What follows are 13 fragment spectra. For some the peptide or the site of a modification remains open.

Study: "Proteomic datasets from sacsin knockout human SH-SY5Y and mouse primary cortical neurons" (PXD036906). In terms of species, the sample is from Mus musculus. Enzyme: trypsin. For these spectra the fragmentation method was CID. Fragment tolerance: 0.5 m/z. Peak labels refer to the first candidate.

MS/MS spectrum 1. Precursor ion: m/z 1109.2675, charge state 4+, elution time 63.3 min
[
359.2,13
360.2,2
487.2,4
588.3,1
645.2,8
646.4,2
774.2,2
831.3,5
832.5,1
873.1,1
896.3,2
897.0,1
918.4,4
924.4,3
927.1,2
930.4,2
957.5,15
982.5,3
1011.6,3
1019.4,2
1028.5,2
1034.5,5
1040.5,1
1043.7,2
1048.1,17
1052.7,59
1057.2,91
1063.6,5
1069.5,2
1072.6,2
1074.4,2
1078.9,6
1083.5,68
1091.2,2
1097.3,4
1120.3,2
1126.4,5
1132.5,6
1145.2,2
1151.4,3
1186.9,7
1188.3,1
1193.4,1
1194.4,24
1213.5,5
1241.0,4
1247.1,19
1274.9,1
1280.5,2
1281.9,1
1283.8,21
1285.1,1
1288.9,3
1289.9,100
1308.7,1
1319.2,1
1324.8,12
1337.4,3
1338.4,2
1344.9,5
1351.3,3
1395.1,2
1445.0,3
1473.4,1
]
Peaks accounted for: none made
Top candidate: no confident match

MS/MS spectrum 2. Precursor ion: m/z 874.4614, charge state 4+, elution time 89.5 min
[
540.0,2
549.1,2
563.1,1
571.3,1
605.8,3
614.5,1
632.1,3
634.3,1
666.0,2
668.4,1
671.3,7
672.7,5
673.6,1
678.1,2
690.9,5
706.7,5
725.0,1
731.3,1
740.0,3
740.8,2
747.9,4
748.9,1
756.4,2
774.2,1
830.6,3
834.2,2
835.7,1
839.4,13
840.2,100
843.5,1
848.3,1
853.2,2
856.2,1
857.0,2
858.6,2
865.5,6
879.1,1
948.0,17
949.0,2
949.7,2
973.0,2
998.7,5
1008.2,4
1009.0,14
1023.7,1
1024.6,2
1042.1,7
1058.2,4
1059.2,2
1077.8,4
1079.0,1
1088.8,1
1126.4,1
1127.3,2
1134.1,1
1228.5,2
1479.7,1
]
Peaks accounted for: 948.0 [y_11++]; 998.7 [y_12++]; 1042.1 [y_13++]; 1077.8 [y_14++]; 840.2 [b_14-H2O++]
Top candidate: [TMT6plex]-YAVWFGGSMLASTPEFYQVC[Carbamidomethyl]HTK[TMT6plex]K[TMT6plex] (prob. 0.90)

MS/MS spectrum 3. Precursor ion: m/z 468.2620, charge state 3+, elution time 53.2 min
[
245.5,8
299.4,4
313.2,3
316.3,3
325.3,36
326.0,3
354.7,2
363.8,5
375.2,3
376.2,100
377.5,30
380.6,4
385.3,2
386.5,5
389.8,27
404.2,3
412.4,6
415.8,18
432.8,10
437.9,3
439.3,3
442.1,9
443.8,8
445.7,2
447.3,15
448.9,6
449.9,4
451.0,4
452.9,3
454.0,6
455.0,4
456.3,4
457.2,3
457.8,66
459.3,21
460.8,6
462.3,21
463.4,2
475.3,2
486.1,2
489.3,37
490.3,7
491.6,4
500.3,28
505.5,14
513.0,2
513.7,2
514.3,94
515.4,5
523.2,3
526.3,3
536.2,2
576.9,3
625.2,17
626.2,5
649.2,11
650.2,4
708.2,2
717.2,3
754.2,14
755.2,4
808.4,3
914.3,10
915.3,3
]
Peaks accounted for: 376.2 [y_1]; 536.2 [y_2]; 649.2 [y_3]; 325.3 [y_3++]; 914.3 [y_5]; 457.8 [y_5++]; 489.3 [b_2]; 754.2 [b_4]; 514.3 [b_6++]; 505.5 [b_6-H2O++ or b_6-NH3++]; 462.3 [precursor-H2O+++]; 490.3 [b_2 iso1]; 650.2 [y_3 iso1]; 755.2 [b_4 iso1]; 915.3 [y_5 iso1]
Top candidate: [TMT6plex]-VC[Carbamidomethyl]HQIC[Carbamidomethyl]K[TMT6plex] (prob. 0.35)

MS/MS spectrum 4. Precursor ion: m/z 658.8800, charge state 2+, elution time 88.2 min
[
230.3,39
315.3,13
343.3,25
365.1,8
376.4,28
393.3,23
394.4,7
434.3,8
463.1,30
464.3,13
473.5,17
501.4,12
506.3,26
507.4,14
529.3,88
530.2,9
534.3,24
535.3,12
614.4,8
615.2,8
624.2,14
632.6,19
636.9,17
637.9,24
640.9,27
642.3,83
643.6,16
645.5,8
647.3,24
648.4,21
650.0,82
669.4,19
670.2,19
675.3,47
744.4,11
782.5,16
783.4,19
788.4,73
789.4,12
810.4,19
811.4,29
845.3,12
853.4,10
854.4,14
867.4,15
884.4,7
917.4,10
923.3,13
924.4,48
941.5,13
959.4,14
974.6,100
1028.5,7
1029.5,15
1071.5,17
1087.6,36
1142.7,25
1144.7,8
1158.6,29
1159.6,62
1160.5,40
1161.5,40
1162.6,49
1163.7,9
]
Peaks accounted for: none made
Top candidate: unidentified

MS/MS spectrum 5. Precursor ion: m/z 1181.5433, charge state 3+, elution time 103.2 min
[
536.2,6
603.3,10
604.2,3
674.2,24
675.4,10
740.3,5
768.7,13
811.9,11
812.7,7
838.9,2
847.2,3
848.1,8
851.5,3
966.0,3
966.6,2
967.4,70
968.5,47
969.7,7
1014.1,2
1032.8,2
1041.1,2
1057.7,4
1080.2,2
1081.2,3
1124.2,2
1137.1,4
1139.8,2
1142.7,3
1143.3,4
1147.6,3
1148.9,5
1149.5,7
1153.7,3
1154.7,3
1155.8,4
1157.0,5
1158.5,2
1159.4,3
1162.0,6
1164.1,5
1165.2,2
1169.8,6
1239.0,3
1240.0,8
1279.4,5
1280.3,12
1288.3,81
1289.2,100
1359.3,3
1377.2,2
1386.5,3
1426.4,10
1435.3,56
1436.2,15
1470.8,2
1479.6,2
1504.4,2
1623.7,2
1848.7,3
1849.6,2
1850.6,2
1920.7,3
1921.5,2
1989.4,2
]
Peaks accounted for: none made
Top candidate: unassigned

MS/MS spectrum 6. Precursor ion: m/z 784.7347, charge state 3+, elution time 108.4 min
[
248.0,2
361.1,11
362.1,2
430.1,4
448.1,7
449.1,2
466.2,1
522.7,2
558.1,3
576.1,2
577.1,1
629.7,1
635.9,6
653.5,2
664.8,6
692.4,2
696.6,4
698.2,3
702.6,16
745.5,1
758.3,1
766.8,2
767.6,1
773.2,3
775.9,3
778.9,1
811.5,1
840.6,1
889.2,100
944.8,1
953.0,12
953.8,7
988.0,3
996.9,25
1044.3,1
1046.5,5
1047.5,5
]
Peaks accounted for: none made
Top candidate: none found

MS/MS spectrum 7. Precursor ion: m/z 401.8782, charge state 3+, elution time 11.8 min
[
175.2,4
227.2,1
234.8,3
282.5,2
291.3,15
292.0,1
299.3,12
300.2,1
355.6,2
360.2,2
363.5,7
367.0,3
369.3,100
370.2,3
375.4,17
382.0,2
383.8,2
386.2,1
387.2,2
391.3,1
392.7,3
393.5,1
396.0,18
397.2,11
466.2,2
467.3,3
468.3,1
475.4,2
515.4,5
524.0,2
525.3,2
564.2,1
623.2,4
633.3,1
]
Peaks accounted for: 175.2 [y_1]; 234.8 [y_3++]; 291.3 [y_4++]; 623.2 [b_3]; 515.4 [b_6++]
Top candidate: [TMT6plex]-S[Phospho]PEIHRR (prob. 0.80)

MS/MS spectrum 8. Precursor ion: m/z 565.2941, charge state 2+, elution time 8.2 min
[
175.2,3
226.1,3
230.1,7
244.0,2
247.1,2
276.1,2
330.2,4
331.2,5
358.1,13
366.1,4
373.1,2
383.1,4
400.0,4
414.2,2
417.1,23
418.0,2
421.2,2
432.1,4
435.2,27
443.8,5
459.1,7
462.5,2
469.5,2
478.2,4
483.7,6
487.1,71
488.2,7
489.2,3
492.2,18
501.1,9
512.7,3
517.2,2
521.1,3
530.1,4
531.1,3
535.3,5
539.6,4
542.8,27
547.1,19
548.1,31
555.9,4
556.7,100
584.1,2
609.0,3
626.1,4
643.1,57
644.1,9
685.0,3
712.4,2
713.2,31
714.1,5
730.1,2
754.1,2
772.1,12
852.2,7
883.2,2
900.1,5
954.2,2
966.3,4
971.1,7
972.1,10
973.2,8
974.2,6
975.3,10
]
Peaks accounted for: none made
Top candidate: no peptide assigned

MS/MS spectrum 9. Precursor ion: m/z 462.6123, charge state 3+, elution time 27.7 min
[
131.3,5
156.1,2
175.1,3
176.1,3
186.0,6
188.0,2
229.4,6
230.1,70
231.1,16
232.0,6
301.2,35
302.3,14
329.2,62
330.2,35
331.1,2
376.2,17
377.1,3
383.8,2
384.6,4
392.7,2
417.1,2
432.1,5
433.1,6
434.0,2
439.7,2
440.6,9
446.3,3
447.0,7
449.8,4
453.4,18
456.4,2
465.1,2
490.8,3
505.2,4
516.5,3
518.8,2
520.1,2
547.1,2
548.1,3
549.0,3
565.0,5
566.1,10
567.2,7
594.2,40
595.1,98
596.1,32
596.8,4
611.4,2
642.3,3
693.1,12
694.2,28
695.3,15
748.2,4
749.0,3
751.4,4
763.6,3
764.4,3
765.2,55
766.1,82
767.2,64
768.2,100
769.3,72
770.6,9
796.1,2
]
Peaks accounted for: none made
Top candidate: not identified

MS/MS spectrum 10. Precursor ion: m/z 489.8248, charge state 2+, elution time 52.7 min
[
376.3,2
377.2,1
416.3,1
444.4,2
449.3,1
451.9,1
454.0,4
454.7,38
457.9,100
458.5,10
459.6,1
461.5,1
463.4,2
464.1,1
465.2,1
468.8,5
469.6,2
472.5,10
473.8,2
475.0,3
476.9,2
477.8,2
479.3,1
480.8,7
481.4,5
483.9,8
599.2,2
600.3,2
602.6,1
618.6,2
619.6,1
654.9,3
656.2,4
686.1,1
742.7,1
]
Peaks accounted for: none made
Top candidate: no peptide assigned

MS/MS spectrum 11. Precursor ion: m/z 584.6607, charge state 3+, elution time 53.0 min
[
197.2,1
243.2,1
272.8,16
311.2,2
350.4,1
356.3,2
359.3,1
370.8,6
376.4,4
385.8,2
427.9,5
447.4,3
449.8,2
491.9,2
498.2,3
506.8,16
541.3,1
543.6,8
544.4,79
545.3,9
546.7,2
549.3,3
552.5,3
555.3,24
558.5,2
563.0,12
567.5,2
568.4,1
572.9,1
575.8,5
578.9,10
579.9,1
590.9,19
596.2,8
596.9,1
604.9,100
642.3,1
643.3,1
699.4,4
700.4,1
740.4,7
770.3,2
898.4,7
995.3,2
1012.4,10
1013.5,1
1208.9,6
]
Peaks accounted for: none made
Top candidate: unassigned

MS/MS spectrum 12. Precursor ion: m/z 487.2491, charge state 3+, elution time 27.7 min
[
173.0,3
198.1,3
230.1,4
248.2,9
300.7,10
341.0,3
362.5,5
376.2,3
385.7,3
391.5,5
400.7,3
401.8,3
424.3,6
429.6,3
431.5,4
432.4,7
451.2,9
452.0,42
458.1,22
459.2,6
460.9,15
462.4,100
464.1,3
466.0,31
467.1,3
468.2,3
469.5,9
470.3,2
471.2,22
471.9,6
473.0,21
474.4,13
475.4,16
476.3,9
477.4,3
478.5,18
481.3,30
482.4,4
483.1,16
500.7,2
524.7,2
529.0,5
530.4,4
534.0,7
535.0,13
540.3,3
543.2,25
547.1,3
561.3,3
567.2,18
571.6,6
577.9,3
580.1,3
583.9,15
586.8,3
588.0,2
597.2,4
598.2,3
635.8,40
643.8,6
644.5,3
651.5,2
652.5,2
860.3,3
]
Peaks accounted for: none made
Top candidate: no reliable match

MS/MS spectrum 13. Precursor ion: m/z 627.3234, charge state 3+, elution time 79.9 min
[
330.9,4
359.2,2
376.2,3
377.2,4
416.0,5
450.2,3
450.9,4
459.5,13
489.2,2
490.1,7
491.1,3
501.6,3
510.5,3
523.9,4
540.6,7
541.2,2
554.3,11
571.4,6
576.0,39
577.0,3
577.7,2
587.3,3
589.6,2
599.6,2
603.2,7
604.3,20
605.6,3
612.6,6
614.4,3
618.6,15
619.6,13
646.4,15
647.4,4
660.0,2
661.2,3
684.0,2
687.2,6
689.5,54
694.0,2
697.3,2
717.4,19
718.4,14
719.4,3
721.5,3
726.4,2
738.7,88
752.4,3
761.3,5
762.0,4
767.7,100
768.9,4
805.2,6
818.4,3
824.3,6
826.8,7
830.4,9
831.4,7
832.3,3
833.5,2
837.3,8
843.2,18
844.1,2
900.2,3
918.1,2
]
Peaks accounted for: none made
Top candidate: no peptide assigned